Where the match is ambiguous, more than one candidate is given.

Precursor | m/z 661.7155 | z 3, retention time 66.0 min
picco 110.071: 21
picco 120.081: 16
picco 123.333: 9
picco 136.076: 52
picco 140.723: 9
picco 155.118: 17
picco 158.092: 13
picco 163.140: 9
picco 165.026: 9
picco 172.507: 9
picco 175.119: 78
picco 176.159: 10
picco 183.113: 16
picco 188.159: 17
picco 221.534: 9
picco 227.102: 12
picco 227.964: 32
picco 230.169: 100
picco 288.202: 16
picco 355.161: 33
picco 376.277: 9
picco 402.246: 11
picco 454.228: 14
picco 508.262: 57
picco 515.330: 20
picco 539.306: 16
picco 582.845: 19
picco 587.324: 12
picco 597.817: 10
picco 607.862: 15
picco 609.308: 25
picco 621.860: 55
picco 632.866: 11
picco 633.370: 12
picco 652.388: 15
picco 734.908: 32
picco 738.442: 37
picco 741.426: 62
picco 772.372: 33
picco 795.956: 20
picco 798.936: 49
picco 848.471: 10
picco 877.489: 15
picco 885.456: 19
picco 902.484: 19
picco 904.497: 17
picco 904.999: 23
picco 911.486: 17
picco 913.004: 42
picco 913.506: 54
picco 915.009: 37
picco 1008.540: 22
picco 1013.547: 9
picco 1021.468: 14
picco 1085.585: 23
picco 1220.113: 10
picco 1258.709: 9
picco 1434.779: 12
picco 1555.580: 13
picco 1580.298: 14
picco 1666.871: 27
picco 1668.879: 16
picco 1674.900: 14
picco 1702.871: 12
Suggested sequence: (+229.16)-YDTYLK(+229.16)PEQVLR
Est. probability: 99%
Runners-up: none in contention
Mods: a TMT 6/10/11-plex tag on the N-terminus and a TMT 6/10/11-plex tag on K6; Formula: C86[13C]8H149N19[15N]2O25; Calculated monoisotopic mass: 1982.1243 Da; Share of listed intensity explained: 50%; Cleavages seen: 10 of 11; Precursor neutral mass: 1982.125 Da
Assignments: imm(Y) (136.076), y1-NH3 (158.092), y1 (175.119), internal-PE (227.102), intact tag (230.169), y2 (288.202), internal-PEQ (355.161), internal-PEQV (454.228), b2 (508.262), y4 (515.330), b3 (609.308), b6++ (621.860), b8++ (734.908), y10++ (738.442), y6 (741.426), b4 (772.372), y11++ (795.956), b9++ (798.936), b10++ (848.471), b5 (885.456)

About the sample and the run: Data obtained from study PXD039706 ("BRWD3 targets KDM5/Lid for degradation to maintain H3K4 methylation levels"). organism=Drosophila melanogaster. The sample: material: embryos; time: 18-24 h after egg laying; extract: anti-HA immunoprecipitation; mixed conditions: BRWD3-HA IP and Oregon-R control IP, 3 replicates each. The peptides result from digestion with trypsin. Fragmentation: HCD; instrument: Orbitrap Fusion.